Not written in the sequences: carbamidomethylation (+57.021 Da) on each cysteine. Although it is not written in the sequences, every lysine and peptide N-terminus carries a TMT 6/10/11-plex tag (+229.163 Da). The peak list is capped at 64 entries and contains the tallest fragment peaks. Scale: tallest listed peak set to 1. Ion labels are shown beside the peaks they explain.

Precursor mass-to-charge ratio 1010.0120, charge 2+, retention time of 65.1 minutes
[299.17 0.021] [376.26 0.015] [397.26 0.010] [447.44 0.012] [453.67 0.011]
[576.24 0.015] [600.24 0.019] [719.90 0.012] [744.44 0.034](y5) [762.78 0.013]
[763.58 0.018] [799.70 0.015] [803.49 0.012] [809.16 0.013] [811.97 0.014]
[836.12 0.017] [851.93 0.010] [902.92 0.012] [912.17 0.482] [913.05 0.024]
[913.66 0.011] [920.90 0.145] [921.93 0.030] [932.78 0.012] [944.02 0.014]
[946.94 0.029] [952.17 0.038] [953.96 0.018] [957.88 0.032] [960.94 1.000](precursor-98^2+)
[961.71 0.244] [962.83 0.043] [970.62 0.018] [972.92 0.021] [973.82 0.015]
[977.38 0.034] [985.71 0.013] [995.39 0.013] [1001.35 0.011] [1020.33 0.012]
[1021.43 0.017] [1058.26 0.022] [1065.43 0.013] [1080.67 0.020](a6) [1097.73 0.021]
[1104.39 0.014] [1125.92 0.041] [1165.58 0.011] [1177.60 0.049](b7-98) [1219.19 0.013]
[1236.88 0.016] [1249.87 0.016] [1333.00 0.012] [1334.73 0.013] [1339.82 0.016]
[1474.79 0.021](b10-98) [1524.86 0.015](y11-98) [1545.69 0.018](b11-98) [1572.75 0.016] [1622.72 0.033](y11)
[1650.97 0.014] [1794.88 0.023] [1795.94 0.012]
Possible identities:
#1 S(+79.97)PGEAKS(+79.97)PAEAK [0.99]
Modified residues: phosphorylation on S1 and phosphorylation on S7
Formula: C73[13C]12H144N17[15N]3O31P2
Precursor mass error: -0.0 ppm
Intensity explained: 40%
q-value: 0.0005

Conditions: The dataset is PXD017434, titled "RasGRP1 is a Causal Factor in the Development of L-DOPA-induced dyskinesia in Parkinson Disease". This one is from Mus musculus. Striatum lysed in RIPA, acetone precipitated, reduced/alkylated, trypsin digested, TMT labelled and pooled; phosphopeptides enriched with Fe-NTA; nanoLC on PepMap C18 (240 min gradient), Orbitrap Fusion SPS-MS3. Sample details: material: striatum; treatment: L-DOPA; extract: phosphopeptide enrichment (Fe-NTA). For digestion, trypsin was used. MS instrument: Orbitrap Fusion | fragmentation: CID. Fragment masses are of low resolution, good to about 0.5 m/z.